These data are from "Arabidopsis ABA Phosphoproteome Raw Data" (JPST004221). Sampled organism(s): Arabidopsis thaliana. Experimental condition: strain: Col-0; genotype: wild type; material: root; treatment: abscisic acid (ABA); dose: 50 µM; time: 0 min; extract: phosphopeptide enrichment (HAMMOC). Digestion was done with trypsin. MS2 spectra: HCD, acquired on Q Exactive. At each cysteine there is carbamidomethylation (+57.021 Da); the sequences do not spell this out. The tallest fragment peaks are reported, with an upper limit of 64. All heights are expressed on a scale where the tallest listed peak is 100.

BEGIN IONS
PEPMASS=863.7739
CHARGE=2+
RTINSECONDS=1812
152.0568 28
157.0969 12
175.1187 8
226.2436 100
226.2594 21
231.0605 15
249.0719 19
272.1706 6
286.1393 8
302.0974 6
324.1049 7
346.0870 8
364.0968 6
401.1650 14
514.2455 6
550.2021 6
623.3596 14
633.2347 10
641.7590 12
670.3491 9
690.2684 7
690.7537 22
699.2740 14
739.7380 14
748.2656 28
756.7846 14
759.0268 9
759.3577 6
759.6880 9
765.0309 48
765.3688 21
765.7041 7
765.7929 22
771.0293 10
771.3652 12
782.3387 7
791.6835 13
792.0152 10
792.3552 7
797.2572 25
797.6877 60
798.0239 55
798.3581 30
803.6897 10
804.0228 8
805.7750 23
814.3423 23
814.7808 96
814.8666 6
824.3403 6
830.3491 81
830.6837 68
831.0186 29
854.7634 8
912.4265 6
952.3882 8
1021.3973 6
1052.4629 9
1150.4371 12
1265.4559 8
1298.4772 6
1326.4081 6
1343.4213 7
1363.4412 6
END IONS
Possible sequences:
1) VGEDIRS[Phospho]DS[Phospho]EDDDD [0.99]
Calculated monoisotopic mass: 1725.5292 Da | Backbone bonds with an ion: 8 of 13
Peak annotations:
mz,ion
157.0969,b2
231.0605,y2-18
249.0719,y2
286.1393,b3
302.0974,int GED
346.0870,y3-18
364.0968,y3
401.1650,b4
514.2455,b5
633.2347,b11-98(2+)
670.3491,b6
690.7537,b12-98(2+)
739.7380,b12(2+)
748.2656,b13-98(2+)
797.2572,b13(2+)
814.7808,precursor-98(2+)
854.7634,precursor-18(2+)
1021.3973,b9-98
1150.4371,b10-98
1265.4559,b11-98
1343.4213,y11-98
1363.4412,b11